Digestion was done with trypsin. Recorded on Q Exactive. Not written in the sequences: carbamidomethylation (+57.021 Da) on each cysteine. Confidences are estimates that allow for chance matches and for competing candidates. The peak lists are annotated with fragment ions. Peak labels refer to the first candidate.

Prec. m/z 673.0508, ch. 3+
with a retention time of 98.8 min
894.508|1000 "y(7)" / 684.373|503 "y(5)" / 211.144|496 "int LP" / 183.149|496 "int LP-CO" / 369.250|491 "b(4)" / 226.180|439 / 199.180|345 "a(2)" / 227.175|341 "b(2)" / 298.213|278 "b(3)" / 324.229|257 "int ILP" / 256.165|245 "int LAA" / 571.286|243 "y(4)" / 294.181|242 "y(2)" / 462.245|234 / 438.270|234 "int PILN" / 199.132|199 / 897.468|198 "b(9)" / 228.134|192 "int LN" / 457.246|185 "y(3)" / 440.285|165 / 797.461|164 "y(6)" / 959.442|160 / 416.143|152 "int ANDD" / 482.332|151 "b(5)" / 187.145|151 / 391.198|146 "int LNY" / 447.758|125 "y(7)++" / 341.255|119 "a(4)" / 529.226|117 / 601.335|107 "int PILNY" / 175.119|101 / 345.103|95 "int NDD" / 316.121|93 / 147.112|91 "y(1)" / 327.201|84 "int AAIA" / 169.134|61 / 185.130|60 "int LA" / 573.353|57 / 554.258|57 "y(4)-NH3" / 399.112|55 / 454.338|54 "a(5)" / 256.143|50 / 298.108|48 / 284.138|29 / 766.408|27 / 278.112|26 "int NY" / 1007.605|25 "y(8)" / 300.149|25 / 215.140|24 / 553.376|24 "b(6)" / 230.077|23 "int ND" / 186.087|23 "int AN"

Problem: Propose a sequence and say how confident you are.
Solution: LLAAIANDDILPILNYFK, secure, 99%